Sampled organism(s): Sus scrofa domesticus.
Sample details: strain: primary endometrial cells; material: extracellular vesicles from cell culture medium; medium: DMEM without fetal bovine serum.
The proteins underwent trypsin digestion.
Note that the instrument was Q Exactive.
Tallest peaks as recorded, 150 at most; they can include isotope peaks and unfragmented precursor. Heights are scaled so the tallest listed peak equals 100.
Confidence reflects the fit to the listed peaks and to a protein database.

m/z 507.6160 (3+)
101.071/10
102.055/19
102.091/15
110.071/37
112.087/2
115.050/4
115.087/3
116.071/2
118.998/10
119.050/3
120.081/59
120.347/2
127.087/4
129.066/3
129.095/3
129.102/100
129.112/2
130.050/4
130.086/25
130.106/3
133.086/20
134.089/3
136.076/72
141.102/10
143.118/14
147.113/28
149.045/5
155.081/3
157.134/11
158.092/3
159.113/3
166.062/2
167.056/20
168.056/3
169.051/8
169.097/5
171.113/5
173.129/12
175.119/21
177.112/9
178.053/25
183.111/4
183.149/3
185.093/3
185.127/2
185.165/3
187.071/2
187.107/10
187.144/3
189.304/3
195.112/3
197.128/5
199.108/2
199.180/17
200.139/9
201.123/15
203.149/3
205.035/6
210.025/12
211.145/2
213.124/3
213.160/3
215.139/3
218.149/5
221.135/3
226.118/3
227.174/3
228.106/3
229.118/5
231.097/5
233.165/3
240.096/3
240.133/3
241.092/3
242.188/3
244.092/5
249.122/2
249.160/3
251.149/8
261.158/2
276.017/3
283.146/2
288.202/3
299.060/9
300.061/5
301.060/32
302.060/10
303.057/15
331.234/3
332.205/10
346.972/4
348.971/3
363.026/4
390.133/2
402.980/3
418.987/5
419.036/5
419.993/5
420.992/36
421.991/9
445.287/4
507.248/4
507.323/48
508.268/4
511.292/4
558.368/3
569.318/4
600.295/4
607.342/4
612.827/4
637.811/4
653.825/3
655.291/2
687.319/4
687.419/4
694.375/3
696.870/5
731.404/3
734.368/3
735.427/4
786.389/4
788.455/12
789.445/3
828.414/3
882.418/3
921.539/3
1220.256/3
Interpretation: KGGEVESVKEFLAK (very strong)
Modified residues: none; Formula: C68H113N17O22; Share of listed intensity explained: 27%; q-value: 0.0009; From protein: cAMP-dependent protein kinase catalytic subunit beta (PRKACB, A0A4X1UZU3); Location: 9-22; Species: Sus scrofa; Precursor neutral mass: 1519.826 Da
Matched peaks: 102.055 imm. E; 120.081 imm. F; 129.102 y1-H2O; 130.086 y1-NH3; 147.113 y1; 169.097 b2-NH3; 200.139 y2-H2O; 201.123 y2-NH3; 218.149 y2; 226.118 b3-NH3; 331.234 y3; 600.295 b6; 607.342 y5; 687.319 b7; 696.870 y13++; 735.427 y6; 786.389 b8; 921.539 y8